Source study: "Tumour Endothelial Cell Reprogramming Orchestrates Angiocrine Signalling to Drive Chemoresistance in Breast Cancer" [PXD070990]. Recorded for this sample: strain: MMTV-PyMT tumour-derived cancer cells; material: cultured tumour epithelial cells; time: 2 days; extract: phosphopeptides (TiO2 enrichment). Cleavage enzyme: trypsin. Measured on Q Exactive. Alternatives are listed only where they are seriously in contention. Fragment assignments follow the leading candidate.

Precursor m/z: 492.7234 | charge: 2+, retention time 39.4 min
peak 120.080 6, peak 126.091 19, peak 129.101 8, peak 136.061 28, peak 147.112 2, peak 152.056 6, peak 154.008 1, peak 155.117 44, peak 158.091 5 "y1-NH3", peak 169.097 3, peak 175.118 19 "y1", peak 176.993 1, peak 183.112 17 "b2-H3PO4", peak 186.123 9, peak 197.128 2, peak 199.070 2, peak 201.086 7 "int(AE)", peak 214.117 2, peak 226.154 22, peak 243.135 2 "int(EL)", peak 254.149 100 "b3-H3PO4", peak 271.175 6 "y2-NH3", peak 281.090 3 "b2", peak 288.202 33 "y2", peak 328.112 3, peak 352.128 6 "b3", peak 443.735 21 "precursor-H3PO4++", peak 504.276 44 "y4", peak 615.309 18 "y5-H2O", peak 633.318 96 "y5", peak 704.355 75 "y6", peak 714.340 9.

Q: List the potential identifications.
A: S[+79.9663]LAESELR
Reliability: firm, 99%

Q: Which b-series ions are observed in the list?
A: b2 and b3.

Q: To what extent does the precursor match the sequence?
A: The theoretical m/z is 492.7235, which gives an error of -0.2 ppm.